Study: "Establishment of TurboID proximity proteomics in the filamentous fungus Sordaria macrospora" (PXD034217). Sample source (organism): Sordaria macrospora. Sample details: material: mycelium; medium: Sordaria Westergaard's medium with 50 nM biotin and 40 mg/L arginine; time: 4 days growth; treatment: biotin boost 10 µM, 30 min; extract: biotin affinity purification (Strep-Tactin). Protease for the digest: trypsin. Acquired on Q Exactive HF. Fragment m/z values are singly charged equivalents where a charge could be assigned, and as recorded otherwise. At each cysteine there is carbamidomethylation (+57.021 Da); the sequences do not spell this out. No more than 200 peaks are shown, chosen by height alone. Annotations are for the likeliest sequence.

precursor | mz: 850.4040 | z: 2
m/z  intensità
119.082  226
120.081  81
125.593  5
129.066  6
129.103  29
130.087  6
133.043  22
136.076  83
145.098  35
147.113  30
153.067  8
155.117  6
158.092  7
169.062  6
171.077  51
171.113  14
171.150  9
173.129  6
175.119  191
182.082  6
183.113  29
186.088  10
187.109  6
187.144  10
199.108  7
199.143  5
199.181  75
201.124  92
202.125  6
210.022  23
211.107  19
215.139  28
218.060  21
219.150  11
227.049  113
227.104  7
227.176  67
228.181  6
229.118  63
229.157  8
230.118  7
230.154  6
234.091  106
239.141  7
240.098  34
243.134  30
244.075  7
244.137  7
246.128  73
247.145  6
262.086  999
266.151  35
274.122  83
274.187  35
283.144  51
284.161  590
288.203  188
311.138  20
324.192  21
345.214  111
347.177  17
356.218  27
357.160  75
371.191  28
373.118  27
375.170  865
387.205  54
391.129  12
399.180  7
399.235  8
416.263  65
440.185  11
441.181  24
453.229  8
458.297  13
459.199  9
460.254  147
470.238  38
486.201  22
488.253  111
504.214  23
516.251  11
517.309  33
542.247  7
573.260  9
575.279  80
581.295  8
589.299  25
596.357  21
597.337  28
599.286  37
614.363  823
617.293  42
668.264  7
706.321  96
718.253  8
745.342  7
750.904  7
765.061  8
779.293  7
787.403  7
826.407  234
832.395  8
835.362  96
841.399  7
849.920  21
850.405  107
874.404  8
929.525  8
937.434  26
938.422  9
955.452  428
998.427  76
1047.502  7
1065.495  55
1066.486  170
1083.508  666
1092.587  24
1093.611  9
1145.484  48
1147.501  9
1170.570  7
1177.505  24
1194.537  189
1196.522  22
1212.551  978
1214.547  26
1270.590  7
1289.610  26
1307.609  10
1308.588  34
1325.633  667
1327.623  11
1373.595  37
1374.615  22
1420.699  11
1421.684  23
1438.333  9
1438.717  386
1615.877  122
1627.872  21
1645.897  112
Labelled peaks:
* 133.043 = immonium C(cam)
* 158.092 = y1-NH3
* 171.113 = internal PT-CO
* 175.119 = y1
* 199.108 = internal PT
* 199.181 = internal LL-CO
* 215.139 = internal LE-CO
* 227.176 = internal LL
* 228.181 = internal LL iso1
* 234.091 = a2
* 243.134 = internal LE
* 244.075 = b2-H2O
* 244.137 = internal LE iso1
* 246.128 = internal CL-CO
* 262.086 = b2
* 274.122 = internal CL
* 288.203 = y2
* 347.177 = a3
* 356.218 = internal LLE
* 357.160 = b3-H2O
* 371.191 = internal LEQ
* 375.170 = b3
* 387.205 = internal CLL
* 399.235 = y3-NH3
* 416.263 = y3
* 488.253 = b4
* 516.251 = internal CLLE
* 517.309 = y4
* 589.299 = a5
* 596.357 = y5-H2O
* 597.337 = y5-NH3
* 599.286 = b5-H2O
* 614.363 = y5
* 617.293 = b5
* 826.407 = y7
* 841.399 = parent-H2O 2+
* 850.405 = parent 2+
* 874.404 = b7
* 937.434 = y8-H2O
* 938.422 = y8-NH3
* 955.452 = y8
* 1065.495 = y9-H2O
* 1066.486 = y9-NH3
* 1083.508 = y9
* 1194.537 = y10-H2O
* 1212.551 = y10
* 1325.633 = y11
* 1420.699 = y12-H2O
* 1421.684 = y12-NH3
* 1438.717 = y12
Best match: TCLLEQEN[Ammonia-loss]DPTQLR (confidence 75%)